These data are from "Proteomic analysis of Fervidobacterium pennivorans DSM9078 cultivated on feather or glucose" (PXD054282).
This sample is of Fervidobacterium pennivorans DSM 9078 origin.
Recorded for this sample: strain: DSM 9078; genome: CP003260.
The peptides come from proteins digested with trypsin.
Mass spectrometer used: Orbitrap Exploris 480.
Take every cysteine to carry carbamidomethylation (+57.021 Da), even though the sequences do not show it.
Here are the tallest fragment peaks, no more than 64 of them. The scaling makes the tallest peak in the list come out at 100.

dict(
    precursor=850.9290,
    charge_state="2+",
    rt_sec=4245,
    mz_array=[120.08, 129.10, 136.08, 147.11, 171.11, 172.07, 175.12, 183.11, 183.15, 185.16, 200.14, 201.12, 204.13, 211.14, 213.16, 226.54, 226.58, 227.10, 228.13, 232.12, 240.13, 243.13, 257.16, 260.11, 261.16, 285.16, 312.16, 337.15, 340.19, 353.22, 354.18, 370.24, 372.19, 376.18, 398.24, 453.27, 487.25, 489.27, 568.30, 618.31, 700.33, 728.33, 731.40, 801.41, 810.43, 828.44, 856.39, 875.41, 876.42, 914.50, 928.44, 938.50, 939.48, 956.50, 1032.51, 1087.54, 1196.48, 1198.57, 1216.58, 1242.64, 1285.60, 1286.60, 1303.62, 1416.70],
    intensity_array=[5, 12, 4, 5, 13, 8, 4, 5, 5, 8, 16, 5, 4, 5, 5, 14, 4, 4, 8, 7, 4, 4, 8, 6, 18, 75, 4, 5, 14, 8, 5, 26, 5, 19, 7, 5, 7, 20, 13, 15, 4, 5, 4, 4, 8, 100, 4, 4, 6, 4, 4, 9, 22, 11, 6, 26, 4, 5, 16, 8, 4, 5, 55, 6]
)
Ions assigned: 147.11 = y1 +K, 204.13 = y2 +G, 261.16 = y3 +G, 376.18 = y4 +D, 489.27 = y5 +I, 618.31 = y6 +E, 731.40 = y7 +L, 828.44 = y8 +P, 956.50 = y9 +Q, 1087.54 = y10 +M, 1216.58 = y11 +E, 1303.62 = y12 +S, 1416.70 = y13 +I, 171.11 = b2 +IG, 285.16 = b3 +N, 398.24 = b4 +I, 129.10 = y1-18, 810.43 = y8-18, 938.50 = y9-18, 939.48 = y9-17, 1198.57 = y11-18, 1285.60 = y12-18, 1286.60 = y12-17, 700.33 = y13-17^2, 728.33 = b7-17, 856.39 = b8-17, 257.16 = a3, 370.24 = a4, 172.07 = internal GN, 183.11 = internal IS-18, 183.15 = internal PL-28, 200.14 = internal NI-28, 201.12 = internal IS, 211.14 = internal PL, 228.13 = internal NI, 243.13 = internal LE, 260.11 = internal MQ, 340.19 = internal PLE, 372.19 = internal GNIS, 568.30 = internal PLEID
Proposed sequence: IGNISEMQPLEIDGGK
ID confidence: almost certain
Also possible: none found
Mods: none; Molecular formula: C72H121N19O26S; Matched intensity: 82%; From protein: Cupin domain-containing protein (Ferpe_1251, H9UCU3); Location: 3-18; Order not shown by the fragments: I1-G2